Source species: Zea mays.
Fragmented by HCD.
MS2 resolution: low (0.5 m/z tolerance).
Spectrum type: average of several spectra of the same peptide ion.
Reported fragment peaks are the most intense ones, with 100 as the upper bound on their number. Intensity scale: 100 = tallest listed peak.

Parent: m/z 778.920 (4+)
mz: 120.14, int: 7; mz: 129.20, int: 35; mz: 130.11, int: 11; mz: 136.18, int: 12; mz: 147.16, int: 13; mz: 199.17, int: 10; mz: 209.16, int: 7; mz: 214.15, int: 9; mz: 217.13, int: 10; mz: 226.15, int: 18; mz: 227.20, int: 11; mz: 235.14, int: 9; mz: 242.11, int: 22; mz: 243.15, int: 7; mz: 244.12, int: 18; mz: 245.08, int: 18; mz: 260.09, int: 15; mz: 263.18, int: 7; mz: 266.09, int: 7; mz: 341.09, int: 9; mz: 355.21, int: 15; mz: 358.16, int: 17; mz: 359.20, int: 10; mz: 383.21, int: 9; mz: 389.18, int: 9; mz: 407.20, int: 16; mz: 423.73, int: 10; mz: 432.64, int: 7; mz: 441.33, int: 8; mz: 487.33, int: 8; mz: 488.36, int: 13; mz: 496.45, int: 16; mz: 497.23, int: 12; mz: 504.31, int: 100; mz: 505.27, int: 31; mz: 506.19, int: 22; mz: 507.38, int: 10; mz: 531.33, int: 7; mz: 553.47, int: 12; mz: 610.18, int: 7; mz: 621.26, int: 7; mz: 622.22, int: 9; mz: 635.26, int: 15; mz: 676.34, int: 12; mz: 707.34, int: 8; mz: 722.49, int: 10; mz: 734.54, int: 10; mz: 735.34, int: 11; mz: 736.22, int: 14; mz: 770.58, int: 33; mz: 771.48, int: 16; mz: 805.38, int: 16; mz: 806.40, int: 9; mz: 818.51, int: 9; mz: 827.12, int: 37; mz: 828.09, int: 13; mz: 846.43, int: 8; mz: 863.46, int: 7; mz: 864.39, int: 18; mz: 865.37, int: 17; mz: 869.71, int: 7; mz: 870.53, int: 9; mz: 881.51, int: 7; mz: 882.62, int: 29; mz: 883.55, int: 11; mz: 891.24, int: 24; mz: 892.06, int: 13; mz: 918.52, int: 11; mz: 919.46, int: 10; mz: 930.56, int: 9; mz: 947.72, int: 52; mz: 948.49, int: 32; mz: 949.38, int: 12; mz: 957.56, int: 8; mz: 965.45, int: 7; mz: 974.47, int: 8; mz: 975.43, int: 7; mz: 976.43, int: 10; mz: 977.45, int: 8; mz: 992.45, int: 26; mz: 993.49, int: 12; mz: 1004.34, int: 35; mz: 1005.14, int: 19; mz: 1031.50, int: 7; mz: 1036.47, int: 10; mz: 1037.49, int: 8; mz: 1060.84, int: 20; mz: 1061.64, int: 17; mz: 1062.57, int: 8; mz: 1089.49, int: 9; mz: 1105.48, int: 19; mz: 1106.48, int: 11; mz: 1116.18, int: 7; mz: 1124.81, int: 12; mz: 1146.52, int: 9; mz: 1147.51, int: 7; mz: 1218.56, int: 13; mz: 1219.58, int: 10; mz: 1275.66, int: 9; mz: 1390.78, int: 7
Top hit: DKYVETQQ(deam)LLLQIAGHKDILEGDPFLK
Match confidence: likely
Other possibilities: DKYVETQQLLLQ(deam)IAGHKDILEGDPFLK - unlikely; DKYVETQ(deam)QLLLQIAGHKDILEGDPFLK - unlikely
The site of the modification is ambiguous.
Source protein: Phosphoenolpyruvate carboxylase 1 (PEP1, P04711)
Residues: 862-888
Peak identities, assuming the first: 504.31 is y4, 947.72 is y17++, 827.12 is y15++, 129.20 is y1-H2O, 1004.34 is y18++, 770.58 is y14++, 505.27 is y4 iso1, 891.24 is y16++, 1060.84 is y19++, 864.39 is b7, 226.15 is b2-H2O, 244.12 is b2, 805.38 is y7, 407.20 is y3 or b3, 260.09 is y2, 635.26 is b5, 147.16 is y1, 136.18 is Imm-Y, 676.34 is y6, 735.34 is y13++, 918.52 is y8, 976.43 is b8-NH3, 1146.52 is y10, 389.18 is b3-H2O or y3-H2O, 806.40 is y7 iso1, 707.34 is y19+++, 846.43 is b7-H2O, 1116.18 is y20-H2O++, 432.64 is b7++, 120.14 is Imm-F, 1147.51 is y10 iso1, 965.45 is a8, 1031.50 is y9